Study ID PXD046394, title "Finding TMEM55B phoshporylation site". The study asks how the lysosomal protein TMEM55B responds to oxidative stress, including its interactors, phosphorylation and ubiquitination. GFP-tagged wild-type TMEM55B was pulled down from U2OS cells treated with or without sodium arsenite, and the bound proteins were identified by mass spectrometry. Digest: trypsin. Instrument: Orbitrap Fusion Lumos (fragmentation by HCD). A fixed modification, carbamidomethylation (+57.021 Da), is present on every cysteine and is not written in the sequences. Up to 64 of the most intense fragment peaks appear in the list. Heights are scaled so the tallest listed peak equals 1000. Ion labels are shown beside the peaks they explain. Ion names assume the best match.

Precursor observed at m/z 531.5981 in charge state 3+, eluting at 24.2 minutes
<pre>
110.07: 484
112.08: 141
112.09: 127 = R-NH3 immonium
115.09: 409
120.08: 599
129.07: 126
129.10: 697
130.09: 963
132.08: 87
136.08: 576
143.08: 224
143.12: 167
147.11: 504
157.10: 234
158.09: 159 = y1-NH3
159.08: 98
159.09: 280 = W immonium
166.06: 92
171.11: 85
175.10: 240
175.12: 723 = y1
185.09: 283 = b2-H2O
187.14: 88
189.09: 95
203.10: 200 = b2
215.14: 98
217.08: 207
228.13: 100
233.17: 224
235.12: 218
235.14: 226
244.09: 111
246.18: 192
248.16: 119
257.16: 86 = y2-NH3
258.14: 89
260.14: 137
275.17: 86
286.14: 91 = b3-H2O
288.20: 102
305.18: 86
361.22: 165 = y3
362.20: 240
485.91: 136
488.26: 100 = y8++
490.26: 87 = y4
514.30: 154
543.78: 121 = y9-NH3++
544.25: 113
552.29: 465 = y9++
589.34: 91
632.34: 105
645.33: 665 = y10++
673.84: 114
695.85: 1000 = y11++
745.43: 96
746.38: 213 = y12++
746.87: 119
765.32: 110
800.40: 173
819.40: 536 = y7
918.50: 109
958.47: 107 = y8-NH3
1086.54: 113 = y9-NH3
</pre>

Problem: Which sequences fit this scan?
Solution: TTTWQRPTMESVR
Confidence: almost certain

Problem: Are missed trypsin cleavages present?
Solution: No missed sites.